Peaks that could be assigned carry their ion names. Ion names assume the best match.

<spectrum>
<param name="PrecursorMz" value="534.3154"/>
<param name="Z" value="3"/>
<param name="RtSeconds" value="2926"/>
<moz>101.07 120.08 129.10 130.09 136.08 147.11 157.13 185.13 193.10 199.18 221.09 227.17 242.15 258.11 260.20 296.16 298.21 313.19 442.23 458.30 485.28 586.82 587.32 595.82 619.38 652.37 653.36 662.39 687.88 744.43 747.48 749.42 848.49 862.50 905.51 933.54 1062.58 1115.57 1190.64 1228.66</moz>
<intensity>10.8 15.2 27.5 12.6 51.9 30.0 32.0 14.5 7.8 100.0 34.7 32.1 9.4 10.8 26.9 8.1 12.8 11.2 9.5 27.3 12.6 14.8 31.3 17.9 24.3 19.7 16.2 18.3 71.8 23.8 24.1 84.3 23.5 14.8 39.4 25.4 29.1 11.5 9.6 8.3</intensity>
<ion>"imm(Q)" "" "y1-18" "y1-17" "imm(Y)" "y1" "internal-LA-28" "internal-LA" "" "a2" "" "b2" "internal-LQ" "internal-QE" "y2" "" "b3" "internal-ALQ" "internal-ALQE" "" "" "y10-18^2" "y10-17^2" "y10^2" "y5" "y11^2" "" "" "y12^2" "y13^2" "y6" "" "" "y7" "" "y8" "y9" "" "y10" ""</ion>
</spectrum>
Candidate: LLALQEADKPYVIK, 0.99
Molecular formula: C75H125N17O21; Calculated mass: 1599.9236 Da; Precursor mass error: +0.5 ppm; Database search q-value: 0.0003; Observed mass: 1599.924 Da; Order not fixed by the main ion series: P10-V12
Probable co-eluting peptide: YGVSGFPTLK (2+, m/z 534.79): 221.09 is b2, 458.30 is y4, 662.39 is y6, 749.42 is y7, 848.49 is y8, 905.51 is y9

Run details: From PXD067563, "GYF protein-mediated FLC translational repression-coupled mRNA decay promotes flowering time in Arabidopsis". The sample is from Arabidopsis thaliana. Experimental condition: material: seedlings; time: 1 week old; genotype: gyf-1 complemented with pGYF1-GYF1-GFP; treatment: GFP-Trap pull-down; extract: GFP-Trap immunoprecipitate, on-bead digest. Peptides were generated by digestion with trypsin. For these measurements the instrument was Orbitrap Eclipse and fragmentation was done by HCD.